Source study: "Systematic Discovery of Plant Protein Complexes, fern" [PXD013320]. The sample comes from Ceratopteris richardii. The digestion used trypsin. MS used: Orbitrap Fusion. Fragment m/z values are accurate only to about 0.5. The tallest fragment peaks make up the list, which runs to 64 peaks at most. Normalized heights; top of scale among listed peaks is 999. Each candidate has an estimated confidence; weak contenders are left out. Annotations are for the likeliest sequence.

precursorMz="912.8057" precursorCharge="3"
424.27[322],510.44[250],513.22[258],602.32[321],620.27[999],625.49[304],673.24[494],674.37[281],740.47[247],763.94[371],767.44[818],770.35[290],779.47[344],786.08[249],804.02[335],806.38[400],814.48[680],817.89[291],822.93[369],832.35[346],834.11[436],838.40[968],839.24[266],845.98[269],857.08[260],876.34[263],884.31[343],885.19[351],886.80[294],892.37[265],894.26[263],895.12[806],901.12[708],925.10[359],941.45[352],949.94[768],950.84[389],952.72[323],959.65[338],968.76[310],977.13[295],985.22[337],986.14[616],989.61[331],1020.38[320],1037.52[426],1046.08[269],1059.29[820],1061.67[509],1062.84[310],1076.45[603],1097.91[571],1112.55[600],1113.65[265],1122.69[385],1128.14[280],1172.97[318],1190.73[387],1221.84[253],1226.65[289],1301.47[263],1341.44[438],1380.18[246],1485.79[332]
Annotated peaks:
y(3)+ 424.27
y(5)+ 620.27
y(6)+ 767.44
y(7)+ 838.40
y(9)+ 1037.52
y(16)++ 885.19
y(20)++ 1112.55
y(22)++ 1190.73
b(5)+ 513.22
b(14)++ 779.47
b(18)++ 949.94
b(20)++ 1059.29
y(5)-H2O+ 602.32
y(8)-NH3+ 892.37
b(14)-H2O++ 770.35
y(7)+ 13C 839.24
Ranking:
1) DLQGVLLNDNIYQAAAQAAFPVYNK, strong, 90%
Formula: C124H190N32O38; From protein: F-actin-capping protein subunit alpha (KP509_22G055500, A0A8T2S6E4); Taxon: Ceratopteris richardii; Neutral mass: 2735.395 Da; Order not fixed by the main ion series: D1-Q3, G4-V5, L6-D9, N10-A14, Q17-A18, P21-V22, Y23-K25